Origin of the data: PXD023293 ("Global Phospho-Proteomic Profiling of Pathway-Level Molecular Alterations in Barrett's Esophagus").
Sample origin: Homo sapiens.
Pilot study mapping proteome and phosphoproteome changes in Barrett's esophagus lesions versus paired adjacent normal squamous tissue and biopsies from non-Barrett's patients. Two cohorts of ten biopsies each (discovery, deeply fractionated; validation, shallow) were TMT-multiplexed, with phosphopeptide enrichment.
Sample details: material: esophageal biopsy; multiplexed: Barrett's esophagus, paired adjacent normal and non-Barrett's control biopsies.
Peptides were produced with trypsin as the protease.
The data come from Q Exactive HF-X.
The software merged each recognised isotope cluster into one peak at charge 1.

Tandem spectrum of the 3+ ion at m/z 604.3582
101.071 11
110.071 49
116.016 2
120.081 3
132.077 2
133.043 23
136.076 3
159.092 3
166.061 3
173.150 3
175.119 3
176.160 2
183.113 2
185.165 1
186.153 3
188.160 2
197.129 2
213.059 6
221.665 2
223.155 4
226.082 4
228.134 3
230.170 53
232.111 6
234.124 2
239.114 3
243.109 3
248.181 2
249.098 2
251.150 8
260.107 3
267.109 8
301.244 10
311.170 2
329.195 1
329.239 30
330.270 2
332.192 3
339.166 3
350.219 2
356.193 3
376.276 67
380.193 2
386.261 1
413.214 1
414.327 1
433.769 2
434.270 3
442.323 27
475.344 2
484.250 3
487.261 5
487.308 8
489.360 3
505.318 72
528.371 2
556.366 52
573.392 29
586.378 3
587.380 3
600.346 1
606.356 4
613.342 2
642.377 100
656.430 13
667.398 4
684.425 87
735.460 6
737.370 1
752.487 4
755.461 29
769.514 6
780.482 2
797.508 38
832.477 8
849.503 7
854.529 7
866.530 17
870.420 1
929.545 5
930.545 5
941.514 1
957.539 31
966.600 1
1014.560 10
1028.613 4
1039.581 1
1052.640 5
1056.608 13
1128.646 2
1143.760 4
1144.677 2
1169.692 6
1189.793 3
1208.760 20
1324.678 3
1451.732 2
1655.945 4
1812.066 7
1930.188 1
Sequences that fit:
#1 (tmt)-VLNQLC(cam)VLHEK(tmt): 99%
Chemical formula: C75[13C]8H141N19[15N]2O21S | Precursor mass error: -0.7 ppm | Bond coverage: 10 of 10 | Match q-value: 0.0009 | Neutral mass: 1810.053 Da | Stretches of unproven order: none
Ion assignments:
- 101.071: imm. Q
- 110.071: imm. H
- 133.043: imm. C(cam)
- 223.155: internal LH-CO
- 228.134: internal LN
- 230.170: whole tag
- 232.111: internal C(cam)V-CO
- 239.114: internal HE-CO
- 243.109: internal NQ
- 249.098: internal HE-H2O
- 251.150: internal LH
- 260.107: internal C(cam)V
- 267.109: internal HE
- 301.244: a1
- 329.239: b1
- 350.219: internal VLH
- 356.193: internal LNQ
- 376.276: y1
- 380.193: internal LHE
- 414.327: a2
- 442.323: b2
- 487.308: y2-H2O
- 505.318: y2
- 528.371: a3
- 556.366: b3
- 642.377: y3
- 656.430: a4
- 667.398: b4-NH3
- 684.425: b4
- 755.461: y4
- 769.514: a5
- 780.482: b5-NH3
- 797.508: b5
- 854.529: y5
- 929.545: a6
- 957.539: b6
- 1014.560: y6
- 1028.613: a7
- 1039.581: b7-NH3
- 1056.608: b7
- 1169.692: b8